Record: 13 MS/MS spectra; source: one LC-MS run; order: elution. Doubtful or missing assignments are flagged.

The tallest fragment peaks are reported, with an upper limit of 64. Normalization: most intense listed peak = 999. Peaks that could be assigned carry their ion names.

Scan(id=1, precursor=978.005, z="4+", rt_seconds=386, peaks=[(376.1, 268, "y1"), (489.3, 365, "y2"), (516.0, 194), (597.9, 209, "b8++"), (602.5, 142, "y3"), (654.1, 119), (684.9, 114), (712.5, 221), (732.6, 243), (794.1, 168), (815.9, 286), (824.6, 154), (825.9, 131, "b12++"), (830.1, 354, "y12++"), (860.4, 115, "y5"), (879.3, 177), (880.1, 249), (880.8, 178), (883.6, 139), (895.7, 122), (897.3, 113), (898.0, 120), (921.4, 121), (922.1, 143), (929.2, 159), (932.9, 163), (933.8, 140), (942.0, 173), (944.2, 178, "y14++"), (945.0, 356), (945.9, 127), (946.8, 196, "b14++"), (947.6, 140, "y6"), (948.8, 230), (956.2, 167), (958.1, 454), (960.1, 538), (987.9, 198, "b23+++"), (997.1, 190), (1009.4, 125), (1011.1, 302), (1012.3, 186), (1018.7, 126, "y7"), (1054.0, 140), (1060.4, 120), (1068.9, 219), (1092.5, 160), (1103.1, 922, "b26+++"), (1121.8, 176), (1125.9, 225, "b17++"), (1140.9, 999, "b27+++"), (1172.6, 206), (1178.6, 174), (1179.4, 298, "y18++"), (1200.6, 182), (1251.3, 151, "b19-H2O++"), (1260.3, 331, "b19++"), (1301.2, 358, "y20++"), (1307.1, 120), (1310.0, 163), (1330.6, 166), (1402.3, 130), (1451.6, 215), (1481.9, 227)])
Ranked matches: {"[TMT6plex]-EQQEAIEHIDEVQNEIDRLNEQASEEILK[TMT6plex] isolated at M+1": 0.90}
Modified residues: a TMT 6/10/11-plex tag on the N-terminus and a TMT 6/10/11-plex tag on K29; Explained intensity: 40%; Bond coverage: 14 of 28; Source protein: Protein SET (SET, Q01105); Location: 40-68; Order not fixed by the main ion series: E1-H8, D10-E11, Q13-N14, I16-D17, R18-L19, N20-Q22

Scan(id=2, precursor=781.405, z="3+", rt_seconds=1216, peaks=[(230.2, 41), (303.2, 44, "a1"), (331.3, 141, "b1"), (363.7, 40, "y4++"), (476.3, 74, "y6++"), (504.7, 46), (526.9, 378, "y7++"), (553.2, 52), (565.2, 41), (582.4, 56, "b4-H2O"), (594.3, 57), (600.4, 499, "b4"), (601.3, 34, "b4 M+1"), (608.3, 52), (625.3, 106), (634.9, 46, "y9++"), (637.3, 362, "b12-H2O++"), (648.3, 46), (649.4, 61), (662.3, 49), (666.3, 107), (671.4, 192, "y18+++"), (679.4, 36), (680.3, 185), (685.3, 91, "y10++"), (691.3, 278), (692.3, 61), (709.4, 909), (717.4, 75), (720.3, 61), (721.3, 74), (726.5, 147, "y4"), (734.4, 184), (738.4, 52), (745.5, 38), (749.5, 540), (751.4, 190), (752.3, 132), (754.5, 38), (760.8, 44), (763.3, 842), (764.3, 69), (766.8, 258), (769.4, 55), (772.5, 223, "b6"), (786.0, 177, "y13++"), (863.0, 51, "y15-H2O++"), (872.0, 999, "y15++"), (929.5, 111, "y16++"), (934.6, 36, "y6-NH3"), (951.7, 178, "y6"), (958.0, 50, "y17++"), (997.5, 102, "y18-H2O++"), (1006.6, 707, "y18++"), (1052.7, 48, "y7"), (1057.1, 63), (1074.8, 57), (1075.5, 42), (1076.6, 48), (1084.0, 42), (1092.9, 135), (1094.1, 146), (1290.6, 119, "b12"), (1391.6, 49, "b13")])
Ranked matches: {"[TMT6plex]-TPGN[Deamidated]GDGGSTSETPQPPRK[TMT6plex]": 0.99}
Modified residues: a TMT 6/10/11-plex tag on the N-terminus, deamidation on N4 and a TMT 6/10/11-plex tag on K19; Explained intensity: 48%; Bond coverage: 10 of 18; Source protein: Mortality factor 4-like protein 1 (MORF4L1, Q9UBU8); Location: 156-174; Order not fixed by the main ion series: G5-D6, G7-S9, S11-E12, P14-Q15, P16-K19

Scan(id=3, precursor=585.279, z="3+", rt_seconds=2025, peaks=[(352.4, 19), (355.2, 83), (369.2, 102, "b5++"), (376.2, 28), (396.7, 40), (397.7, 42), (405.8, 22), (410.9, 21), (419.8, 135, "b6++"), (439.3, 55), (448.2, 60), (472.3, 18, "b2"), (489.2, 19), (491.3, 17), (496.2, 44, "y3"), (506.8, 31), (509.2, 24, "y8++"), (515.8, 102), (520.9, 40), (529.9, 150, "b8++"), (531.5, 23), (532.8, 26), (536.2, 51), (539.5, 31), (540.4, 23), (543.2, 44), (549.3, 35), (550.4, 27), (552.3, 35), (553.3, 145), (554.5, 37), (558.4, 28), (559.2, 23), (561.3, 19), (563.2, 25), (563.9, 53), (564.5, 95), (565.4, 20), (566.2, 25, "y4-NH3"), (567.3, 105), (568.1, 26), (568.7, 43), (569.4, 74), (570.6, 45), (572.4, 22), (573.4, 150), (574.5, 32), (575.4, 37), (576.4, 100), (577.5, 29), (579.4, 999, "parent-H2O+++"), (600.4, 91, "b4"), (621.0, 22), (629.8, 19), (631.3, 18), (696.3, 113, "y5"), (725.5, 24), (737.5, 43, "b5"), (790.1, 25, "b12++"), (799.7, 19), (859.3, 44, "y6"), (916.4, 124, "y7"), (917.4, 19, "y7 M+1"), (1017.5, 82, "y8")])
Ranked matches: {"[TMT6plex]-ELAGHTGYLSC[Carbamidomethyl]C[Carbamidomethyl]R[Deamidated]": 0.85}
Modified residues: a TMT 6/10/11-plex tag on the N-terminus, carbamidomethylation on C11, carbamidomethylation on C12 and citrullination on R13; Explained intensity: 49%; Bond coverage: 8 of 12; Source protein: Guanine nucleotide-binding protein G(I)/G(S)/G(T) subunit beta-1 (GNB1, P62873); Location: 138-150; Order not fixed by the main ion series: E1-L2, A3-G4, L9-S10

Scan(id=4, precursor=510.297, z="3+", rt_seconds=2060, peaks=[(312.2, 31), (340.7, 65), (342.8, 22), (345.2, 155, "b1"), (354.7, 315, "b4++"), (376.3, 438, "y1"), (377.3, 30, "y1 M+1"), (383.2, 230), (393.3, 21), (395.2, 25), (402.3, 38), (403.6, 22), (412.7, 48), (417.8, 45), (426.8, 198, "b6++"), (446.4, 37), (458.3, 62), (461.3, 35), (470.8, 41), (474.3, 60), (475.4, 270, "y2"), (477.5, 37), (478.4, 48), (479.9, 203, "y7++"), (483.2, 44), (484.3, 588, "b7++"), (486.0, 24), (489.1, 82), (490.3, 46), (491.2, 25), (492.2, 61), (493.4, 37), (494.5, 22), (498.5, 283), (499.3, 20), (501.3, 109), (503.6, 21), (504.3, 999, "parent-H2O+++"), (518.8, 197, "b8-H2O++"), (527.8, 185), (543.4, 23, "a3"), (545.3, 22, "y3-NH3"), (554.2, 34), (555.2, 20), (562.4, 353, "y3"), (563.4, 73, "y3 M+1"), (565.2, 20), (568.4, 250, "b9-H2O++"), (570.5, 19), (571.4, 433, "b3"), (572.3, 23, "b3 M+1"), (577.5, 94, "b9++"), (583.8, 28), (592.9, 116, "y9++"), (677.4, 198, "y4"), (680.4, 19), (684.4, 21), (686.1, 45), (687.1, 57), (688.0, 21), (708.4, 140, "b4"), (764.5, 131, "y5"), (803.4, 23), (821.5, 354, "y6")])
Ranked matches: {"[TMT6plex]-N[Deamidated]IIHGSDSVK[TMT6plex]": 0.99}
Modified residues: a TMT 6/10/11-plex tag on the N-terminus, deamidation on N1 and a TMT 6/10/11-plex tag on K10; Explained intensity: 72%; Bond coverage: 8 of 9; Order not fixed by the main ion series: none

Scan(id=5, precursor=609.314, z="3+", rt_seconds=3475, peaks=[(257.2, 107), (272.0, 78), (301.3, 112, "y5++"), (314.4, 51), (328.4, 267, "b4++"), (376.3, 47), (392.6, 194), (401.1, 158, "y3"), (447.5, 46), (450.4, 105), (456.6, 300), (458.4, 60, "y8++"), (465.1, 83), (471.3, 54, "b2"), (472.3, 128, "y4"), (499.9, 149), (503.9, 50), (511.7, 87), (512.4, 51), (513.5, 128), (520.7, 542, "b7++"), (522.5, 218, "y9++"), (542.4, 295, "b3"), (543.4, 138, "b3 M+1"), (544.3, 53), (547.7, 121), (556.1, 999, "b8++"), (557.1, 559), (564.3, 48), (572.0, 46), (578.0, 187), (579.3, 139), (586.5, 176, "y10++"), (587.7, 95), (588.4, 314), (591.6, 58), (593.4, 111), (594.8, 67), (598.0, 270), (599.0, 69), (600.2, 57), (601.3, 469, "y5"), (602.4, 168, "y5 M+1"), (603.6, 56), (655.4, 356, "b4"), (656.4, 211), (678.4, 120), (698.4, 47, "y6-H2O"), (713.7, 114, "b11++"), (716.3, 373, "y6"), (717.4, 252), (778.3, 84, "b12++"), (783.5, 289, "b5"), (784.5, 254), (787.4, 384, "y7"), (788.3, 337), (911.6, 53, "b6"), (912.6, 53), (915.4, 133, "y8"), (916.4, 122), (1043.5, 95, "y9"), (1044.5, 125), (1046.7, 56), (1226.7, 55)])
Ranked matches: {"[TMT6plex]-IQALQQQADEAED[Dehydrated]R": 0.80, "[TMT6plex]-IQALQQQADEAE[Dehydrated]DR": 0.10}
The doubt is over which residue is modified.
Source protein: Tropomyosin alpha-4 chain (TPM4, P67936); Location: 14-27

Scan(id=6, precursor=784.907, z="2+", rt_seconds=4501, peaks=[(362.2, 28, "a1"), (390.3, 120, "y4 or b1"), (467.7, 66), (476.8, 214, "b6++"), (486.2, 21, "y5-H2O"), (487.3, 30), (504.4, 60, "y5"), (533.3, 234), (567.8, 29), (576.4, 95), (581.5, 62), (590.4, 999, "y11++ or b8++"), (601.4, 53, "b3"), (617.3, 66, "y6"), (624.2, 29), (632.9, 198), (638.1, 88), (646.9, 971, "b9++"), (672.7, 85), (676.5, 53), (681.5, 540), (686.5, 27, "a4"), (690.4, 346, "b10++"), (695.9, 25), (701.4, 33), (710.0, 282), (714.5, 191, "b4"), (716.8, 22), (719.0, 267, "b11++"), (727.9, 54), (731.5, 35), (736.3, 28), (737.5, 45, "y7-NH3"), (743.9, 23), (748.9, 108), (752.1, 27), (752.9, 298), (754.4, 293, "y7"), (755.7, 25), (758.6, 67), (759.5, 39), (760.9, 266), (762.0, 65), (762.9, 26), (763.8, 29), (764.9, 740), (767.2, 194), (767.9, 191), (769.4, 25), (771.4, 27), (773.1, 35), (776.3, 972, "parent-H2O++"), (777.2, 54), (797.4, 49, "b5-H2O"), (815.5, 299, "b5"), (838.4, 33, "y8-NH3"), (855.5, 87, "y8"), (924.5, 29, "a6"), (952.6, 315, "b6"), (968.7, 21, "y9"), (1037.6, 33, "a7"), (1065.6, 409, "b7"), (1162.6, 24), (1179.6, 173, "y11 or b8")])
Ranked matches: {"[TMT6plex]-C[Carbamidomethyl]PNLTHLNLSGN": 0.99}
Modified residues: a TMT 6/10/11-plex tag on the N-terminus and carbamidomethylation on C1; Explained intensity: 59%; Bond coverage: 8 of 11; Source protein: Acidic leucine-rich nuclear phosphoprotein 32 family member A (ANP32A, P39687); Location: 87-98; Cleavage: one end was not made by the enzyme; Order not fixed by the main ion series: C1-N3, N8-L9

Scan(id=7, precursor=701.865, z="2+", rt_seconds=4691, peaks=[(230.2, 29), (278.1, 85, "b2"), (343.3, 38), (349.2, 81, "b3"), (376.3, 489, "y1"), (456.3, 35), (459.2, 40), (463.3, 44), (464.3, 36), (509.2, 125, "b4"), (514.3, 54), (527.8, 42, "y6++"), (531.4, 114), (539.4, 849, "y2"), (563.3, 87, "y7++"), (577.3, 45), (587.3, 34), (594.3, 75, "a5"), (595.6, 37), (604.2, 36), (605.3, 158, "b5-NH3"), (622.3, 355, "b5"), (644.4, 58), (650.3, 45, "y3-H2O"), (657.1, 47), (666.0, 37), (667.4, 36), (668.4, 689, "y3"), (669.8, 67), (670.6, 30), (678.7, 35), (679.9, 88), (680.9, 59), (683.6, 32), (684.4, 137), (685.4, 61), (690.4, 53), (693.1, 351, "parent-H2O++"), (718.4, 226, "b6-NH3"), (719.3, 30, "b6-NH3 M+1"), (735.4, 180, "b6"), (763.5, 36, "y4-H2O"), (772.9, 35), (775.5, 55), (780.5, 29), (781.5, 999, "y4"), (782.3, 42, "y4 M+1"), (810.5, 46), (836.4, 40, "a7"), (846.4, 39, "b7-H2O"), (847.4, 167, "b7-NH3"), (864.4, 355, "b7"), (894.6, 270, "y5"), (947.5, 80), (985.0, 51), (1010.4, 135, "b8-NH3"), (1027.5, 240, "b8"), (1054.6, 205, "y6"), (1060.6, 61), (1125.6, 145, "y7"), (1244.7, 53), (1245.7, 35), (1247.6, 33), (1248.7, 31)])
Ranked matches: {"YNAC[Carbamidomethyl]ILEYK[TMT6plex]": 0.99}
Modified residues: carbamidomethylation on C4 and a TMT 6/10/11-plex tag on K9; Explained intensity: 79%; Bond coverage: 7 of 8; Source protein: DNA damage-binding protein 1 (DDB1, Q16531); Location: 84-92; Order not fixed by the main ion series: Y1-N2

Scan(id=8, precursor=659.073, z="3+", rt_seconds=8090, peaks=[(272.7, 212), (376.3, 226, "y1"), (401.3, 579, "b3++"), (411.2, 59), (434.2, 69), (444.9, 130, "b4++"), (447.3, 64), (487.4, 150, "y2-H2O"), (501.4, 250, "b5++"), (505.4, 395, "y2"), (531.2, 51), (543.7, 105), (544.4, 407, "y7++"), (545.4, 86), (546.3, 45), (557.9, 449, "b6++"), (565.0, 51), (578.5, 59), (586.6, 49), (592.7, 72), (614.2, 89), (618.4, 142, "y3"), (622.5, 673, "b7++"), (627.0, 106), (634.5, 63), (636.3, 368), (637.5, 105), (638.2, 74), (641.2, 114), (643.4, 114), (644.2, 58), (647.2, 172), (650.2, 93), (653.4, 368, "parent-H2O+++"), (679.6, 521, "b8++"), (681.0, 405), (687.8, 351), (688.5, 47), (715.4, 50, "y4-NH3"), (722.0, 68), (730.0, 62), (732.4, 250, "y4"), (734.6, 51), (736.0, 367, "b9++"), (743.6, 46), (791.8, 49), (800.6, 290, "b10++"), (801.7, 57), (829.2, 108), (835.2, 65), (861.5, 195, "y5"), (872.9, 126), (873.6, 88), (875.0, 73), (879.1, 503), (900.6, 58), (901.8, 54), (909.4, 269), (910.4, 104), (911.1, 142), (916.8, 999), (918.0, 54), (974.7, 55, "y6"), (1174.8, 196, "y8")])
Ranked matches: {"[TMT6plex]-K[TMT6plex]VDSLLENLEK[TMT6plex]": 0.99}
Modified residues: a TMT 6/10/11-plex tag on the N-terminus, a TMT 6/10/11-plex tag on K1 and a TMT 6/10/11-plex tag on K11; Explained intensity: 48%; Bond coverage: 8 of 10; Cleavage: one end was not made by the enzyme; Order not fixed by the main ion series: K1-D3

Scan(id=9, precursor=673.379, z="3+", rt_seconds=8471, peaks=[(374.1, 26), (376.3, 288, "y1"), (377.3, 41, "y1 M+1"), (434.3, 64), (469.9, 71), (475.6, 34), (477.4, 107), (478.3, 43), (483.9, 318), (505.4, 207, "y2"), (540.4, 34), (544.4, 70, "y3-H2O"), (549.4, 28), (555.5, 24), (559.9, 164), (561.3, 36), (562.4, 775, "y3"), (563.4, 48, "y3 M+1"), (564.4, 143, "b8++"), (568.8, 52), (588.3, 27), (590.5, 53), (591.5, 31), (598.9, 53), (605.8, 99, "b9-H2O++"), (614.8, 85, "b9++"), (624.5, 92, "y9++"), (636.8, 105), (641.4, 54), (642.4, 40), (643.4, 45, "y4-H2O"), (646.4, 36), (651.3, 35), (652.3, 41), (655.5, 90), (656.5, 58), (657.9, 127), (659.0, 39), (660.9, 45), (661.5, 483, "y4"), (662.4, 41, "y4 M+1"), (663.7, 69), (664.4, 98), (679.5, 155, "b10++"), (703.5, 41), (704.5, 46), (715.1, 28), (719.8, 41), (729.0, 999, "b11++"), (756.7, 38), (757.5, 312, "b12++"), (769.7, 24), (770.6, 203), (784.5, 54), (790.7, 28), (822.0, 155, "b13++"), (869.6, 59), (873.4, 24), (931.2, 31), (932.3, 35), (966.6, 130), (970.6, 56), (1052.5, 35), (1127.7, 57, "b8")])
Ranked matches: {"[TMT6plex]-IVLTN[Deamidated]PVC[Carbamidomethyl]TEVGEK[TMT6plex]": 0.25}

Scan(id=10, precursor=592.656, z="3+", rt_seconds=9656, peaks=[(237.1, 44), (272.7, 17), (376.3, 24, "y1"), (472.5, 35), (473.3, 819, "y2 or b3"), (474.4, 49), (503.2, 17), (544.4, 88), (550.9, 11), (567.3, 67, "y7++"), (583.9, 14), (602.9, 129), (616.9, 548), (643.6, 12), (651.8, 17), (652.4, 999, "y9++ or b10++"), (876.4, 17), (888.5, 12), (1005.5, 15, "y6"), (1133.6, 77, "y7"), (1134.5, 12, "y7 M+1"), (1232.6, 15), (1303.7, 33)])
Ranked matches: {"[TMT6plex]-SVGGLQWC[Carbamidomethyl]GEPK[TMT6plex]": 0.85}
Modified residues: a TMT 6/10/11-plex tag on the N-terminus, carbamidomethylation on C8 and a TMT 6/10/11-plex tag on K12; Explained intensity: 66%; Bond coverage: 3 of 11; Source protein: Mini-chromosome maintenance complex-binding protein (MCMBP, Q9BTE3); Location: 193-204; Cleavage: one end was not made by the enzyme; Order not fixed by the main ion series: S1-L5, W7-P11

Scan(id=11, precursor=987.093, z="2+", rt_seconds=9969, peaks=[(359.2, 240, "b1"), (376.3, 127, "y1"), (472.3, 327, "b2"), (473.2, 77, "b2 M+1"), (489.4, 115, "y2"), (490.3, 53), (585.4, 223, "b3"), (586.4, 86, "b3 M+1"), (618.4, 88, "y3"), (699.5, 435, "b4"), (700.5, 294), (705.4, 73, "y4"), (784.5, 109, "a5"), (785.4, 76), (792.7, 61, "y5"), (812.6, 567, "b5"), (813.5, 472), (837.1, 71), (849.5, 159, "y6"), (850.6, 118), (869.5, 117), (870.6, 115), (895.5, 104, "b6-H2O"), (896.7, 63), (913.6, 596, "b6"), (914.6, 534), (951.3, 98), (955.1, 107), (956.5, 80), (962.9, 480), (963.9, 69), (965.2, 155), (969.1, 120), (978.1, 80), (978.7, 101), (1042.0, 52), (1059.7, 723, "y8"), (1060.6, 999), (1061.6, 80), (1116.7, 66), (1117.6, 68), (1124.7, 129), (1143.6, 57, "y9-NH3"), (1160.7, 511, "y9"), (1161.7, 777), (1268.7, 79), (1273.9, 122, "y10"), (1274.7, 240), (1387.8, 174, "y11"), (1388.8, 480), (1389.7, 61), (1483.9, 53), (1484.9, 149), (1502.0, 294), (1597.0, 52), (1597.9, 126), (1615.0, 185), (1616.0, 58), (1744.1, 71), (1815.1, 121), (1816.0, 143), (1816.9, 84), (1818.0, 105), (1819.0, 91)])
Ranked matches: {"[TMT6plex]-EIINITPLGSSELK[TMT6plex] isolated at M+1": 0.85, "[TMT6plex]-EIIN[Deamidated]ITPLGSSELK[TMT6plex]": 0.15}
Deamidation and a 13C precursor both add about 1 Da.
Modified residues: a TMT 6/10/11-plex tag on the N-terminus and a TMT 6/10/11-plex tag on K14; Explained intensity: 39%; Bond coverage: 12 of 13; Source protein: IQ calmodulin-binding motif-containing protein 1 (IQCB1, Q15051); Location: 34-47; Order not fixed by the main ion series: P7-L8

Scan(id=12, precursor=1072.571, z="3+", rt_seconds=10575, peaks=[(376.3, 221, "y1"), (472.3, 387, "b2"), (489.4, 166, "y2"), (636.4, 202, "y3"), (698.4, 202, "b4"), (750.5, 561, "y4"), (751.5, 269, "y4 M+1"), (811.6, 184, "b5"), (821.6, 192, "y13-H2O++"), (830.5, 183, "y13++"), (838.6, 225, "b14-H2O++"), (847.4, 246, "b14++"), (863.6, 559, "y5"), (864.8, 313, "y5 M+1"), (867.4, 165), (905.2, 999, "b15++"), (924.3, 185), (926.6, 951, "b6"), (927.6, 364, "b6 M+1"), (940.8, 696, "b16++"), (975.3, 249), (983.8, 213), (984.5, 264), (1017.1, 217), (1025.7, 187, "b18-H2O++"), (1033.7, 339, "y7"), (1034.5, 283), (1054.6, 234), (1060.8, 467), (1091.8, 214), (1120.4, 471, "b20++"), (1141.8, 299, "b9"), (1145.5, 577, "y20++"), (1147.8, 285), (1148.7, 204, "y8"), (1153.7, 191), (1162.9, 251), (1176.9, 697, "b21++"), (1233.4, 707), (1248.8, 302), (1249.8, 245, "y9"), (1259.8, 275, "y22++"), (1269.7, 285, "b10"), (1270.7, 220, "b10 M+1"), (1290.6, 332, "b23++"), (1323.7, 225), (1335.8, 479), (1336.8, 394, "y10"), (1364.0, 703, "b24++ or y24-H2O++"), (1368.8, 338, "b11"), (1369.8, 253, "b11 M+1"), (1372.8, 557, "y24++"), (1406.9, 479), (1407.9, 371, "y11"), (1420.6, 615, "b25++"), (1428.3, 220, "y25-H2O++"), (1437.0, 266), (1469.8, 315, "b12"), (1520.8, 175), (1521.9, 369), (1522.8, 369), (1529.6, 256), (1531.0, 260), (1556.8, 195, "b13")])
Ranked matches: {"[TMT6plex]-IEPELDGSAQVTSHDASTN[Deamidated]GLINFIK[TMT6plex]": 0.95}
Modified residues: a TMT 6/10/11-plex tag on the N-terminus, deamidation on N19 and a TMT 6/10/11-plex tag on K26; Explained intensity: 68%; Bond coverage: 21 of 25; Source protein: Glucose-6-phosphate isomerase (GPI, P06744); Location: 525-550; Order not fixed by the main ion series: I1-E2, P3-E4, G7-A9

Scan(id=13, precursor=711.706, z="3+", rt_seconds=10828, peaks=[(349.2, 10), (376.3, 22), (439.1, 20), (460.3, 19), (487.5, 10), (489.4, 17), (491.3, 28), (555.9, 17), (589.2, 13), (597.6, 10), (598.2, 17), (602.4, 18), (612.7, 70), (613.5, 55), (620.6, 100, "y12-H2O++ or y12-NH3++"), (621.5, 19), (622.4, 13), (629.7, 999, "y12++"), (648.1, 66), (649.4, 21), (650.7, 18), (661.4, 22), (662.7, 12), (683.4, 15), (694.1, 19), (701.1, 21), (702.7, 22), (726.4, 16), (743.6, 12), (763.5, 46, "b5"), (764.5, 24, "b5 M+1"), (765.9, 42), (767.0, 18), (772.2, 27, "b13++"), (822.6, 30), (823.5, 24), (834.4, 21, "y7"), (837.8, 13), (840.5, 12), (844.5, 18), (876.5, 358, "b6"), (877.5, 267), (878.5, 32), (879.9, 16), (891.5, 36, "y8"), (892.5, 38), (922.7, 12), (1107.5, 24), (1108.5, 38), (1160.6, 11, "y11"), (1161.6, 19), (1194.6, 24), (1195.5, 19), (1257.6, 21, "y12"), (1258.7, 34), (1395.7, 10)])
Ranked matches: {"[TMT6plex]-ALEYGLPPTAGWGMGIDR": 0.90}
Modified residues: a TMT 6/10/11-plex tag on the N-terminus; Explained intensity: 56%; Bond coverage: 6 of 17; Source protein: Lysine--tRNA ligase (KARS1, Q15046); Location: 536-553; Cleavage: one end was not made by the enzyme; Order not fixed by the main ion series: A1-G5, P8-A10, W12-G13, M14-R18

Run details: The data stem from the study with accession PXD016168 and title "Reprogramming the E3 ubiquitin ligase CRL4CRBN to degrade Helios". The sample was prepared from Homo sapiens. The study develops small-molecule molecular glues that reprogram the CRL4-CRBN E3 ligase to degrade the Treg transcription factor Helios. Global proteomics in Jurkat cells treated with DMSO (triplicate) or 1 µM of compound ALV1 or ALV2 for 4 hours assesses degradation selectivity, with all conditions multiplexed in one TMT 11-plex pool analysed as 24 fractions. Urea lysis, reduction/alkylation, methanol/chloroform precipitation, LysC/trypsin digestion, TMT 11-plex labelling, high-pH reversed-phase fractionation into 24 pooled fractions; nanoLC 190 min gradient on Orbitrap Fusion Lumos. Conditions of this sample: run type: fraction series; strain: Jurkat; material: cells; health: T-cell acute lymphoblastic leukemia cell line; time: 4 hours; tmt channels: vehicle (DMSO) x3, ALV1 1 µM, ALV2 1 µM; fraction: 9. The protease used was trypsin. Fragmentation: CID; instrument: Orbitrap Fusion Lumos. The fragment scans are low resolution (about ±0.5 m/z).